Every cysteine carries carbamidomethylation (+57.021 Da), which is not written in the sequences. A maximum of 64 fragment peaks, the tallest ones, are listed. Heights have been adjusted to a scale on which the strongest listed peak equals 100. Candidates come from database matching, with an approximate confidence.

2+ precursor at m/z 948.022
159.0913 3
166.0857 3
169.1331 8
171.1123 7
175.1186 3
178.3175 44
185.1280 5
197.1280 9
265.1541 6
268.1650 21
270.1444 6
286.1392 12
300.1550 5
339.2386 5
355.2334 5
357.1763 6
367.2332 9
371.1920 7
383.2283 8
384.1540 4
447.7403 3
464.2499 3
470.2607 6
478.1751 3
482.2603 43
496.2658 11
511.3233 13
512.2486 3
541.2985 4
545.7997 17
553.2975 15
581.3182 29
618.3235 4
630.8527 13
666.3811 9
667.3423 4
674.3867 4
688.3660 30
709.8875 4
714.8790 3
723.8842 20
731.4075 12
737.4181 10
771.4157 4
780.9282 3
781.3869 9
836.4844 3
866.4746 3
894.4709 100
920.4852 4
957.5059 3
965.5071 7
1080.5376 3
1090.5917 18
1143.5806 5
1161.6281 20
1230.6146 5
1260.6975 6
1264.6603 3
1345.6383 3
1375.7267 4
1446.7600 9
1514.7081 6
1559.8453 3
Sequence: YGYKPTAIPVAVDALAVF 0.99
Formula: C92H139N19O24 | Monoisotopic mass: 1894.0240 Da | Bond coverage: 13 of 17 | Measured neutral mass: 1894.029 Da
Annotation:
y1+ 166.09
PV-CO internal 169.13
VA internal 171.11
AI internal 185.13
PV internal 197.13
y2+ 265.15
PVA internal 268.17
PTA internal 270.14
AVD internal 286.14
DAL internal 300.16
ALAV internal 355.23
AVDA internal 357.18
PVAV internal 367.23
DALA internal 371.19
PTAI internal 383.23
b3+ 384.15
PVAVD internal 482.26
b9++ 496.27
b4+ 512.25
b10++ 545.80
PVAVDA internal 553.30
b11++ 581.32
b12++ 630.85
b13++ 688.37
b14-H2O++ 714.88
b14++ 723.88
b15-H2O++ 771.42
b7+ 781.39
a8+ 866.47
b8+ 894.47
b10+ 1090.59
b11+ 1161.63
b12+ 1260.70
b13+ 1375.73
b14+ 1446.76
b15+ 1559.85

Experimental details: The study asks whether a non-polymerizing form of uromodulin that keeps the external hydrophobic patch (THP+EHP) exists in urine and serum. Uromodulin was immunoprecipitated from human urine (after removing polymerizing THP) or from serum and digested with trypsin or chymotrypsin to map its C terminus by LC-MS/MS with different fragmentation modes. Recorded for this sample: organism: Homo sapiens; method: Orbitrap Fusion Lumos, trypsin digest, EThcD. Peptides were generated by digestion with trypsin. Fragmentation type: HCD.